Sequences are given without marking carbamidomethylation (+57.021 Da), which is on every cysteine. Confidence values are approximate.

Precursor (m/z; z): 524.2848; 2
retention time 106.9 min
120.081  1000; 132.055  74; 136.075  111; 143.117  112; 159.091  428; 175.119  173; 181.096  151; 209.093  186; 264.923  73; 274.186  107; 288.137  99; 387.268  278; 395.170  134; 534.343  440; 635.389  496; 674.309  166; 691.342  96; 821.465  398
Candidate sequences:
1) EPWTFLVR (99%)
Mods: none | Calculated monoisotopic mass: 1046.5549 Da | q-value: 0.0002 | From protein: Tyrosine-protein phosphatase non-receptor type 6 (PTPN6, P29350) | Position in protein: 129-136 | Taxon: Homo sapiens | Observed mass: 1046.555 Da | Residues whose order the peaks leave open: E1-P2
Fragment matches:
120.081,F immonium
159.091,W immonium
175.119,y1
209.093,b2-H2O
274.186,y2
387.268,y3
395.170,b3-H2O
534.343,y4
635.389,y5
821.465,y6

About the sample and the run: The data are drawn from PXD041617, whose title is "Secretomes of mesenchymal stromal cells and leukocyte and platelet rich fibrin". Biological source: Homo sapiens. The sample: material: L-PRF conditioned medium; extract: conditioned medium, 3 kDa ultrafiltration. Proteins were digested with trypsin. The peptide ions were fragmented by HCD; the mass spectrometer was LTQ Orbitrap Elite.